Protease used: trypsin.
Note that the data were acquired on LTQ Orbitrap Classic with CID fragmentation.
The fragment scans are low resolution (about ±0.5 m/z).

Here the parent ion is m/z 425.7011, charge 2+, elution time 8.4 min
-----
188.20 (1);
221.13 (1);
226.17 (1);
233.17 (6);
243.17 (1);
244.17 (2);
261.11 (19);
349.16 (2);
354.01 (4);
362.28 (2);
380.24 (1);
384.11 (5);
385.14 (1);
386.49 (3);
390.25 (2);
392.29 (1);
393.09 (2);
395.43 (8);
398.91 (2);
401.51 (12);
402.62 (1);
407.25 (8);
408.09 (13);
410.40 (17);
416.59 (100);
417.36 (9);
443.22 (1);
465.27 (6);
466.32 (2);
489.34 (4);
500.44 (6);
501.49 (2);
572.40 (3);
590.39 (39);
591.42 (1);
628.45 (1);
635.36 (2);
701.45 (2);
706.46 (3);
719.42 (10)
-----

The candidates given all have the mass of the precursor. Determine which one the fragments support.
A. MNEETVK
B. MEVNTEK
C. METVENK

C, METVENK. Count of matched b and y ions: 1 for A, 3 for B and 6 for C.

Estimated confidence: 99%
Fragment matches: {"y3": 390.25, "y4": 489.34, "y5": 590.39, "y6": 719.42, "b2": 261.11, "b3": 362.28, "a2": 233.17, "parent-18^2": 416.59, "y5 iso1": 591.42}